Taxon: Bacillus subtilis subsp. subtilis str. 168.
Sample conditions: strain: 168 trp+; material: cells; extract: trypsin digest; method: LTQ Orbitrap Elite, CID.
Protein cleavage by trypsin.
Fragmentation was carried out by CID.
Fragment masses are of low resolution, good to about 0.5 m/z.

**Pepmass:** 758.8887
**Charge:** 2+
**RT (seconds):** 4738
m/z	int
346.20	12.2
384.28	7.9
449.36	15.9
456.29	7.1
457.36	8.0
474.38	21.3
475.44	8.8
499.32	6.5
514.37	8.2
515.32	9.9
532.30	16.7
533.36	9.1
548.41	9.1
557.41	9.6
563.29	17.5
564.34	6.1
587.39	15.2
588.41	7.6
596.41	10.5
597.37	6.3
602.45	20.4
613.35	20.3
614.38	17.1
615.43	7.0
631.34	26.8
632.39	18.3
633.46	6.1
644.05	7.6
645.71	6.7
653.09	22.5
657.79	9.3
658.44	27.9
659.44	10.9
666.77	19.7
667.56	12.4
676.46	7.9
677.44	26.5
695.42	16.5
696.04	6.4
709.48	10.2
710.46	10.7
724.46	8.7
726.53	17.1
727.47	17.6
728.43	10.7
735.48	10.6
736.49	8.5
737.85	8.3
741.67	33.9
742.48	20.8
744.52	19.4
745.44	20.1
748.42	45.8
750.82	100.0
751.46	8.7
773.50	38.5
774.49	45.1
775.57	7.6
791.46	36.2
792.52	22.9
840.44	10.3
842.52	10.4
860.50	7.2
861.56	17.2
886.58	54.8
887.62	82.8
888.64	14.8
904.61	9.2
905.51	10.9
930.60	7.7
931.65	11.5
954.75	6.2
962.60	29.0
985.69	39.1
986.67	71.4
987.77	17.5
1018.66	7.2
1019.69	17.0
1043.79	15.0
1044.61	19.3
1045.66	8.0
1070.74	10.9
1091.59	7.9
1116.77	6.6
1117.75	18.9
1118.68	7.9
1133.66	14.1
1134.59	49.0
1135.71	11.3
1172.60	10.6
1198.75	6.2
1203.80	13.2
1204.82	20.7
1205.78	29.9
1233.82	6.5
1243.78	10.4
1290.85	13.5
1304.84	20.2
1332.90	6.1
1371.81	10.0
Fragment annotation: 346.20 -> y4, 474.38 -> y5 +Q, 587.39 -> y6 +I, 658.44 -> y7 +A, 773.50 -> y8 +D, 886.58 -> y9 +I, 985.69 -> y10 +V, 1116.77 -> y11 +M, 1203.80 -> y12 +S, 602.45 -> y12 2+, 532.30 -> b5, 631.34 -> b6 +V, 744.52 -> b7 +I, 930.60 -> b9 +DA, 456.29 -> y5-H2O, 384.28 -> b4-NH3, 514.37 -> b5-H2O, 515.32 -> b5-NH3, 613.35 -> b6-H2O, 726.53 -> b7-H2O, 750.82 -> precursor-NH3 2+, 475.44 -> y5 iso1, 588.41 -> y6 iso1, 659.44 -> y7 iso1
Best match: GQQSMVIDAIQAGAK (very likely)
Formula: C63H109N19O22S; Calculated mass: 1515.7715 Da; Matched intensity: 30%; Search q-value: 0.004; Organism: Bacillus subtilis; Specificity: one end was not made by the enzyme; Order not fixed by the main ion series: G1-Q3, A12-K15